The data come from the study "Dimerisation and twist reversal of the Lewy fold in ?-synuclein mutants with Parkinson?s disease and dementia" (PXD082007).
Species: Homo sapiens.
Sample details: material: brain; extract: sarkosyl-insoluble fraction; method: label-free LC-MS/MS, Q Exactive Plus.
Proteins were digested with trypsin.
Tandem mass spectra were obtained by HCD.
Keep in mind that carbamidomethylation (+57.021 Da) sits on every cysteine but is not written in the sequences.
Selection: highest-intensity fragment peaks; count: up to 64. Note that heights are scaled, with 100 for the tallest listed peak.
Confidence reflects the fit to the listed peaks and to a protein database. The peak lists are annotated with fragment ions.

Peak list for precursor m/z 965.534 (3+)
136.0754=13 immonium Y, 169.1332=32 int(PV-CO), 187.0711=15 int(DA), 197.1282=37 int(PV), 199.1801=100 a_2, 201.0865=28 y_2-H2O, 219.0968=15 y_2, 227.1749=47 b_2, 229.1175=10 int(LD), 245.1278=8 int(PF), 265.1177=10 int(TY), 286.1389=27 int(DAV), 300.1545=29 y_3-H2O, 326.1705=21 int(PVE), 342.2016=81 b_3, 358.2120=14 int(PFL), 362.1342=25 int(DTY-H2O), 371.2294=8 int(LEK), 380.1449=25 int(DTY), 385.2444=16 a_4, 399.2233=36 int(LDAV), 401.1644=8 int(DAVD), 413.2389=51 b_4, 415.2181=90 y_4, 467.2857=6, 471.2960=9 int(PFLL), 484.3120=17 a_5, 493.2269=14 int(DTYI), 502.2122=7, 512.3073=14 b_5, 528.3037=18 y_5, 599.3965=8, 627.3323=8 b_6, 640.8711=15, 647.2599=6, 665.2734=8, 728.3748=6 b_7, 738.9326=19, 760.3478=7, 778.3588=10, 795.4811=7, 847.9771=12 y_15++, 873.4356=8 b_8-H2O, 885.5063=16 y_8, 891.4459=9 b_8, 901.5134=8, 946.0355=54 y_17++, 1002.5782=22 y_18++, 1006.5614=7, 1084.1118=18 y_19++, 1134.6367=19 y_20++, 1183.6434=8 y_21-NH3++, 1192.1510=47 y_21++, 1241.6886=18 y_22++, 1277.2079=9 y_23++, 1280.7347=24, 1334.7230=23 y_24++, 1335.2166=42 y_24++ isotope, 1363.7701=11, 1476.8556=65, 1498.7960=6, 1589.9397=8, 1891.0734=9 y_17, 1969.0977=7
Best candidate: LLDAVDTYIPVPARDLEKPFLLPVEA (confident, 99%)
Explained intensity: 83% | Backbone bonds with an ion: 13 of 25 | Specificity: one end was not made by the enzyme | Order not fixed by the main ion series: P10-V11, P12-K18, P19-L21, P23-V24, E25-A26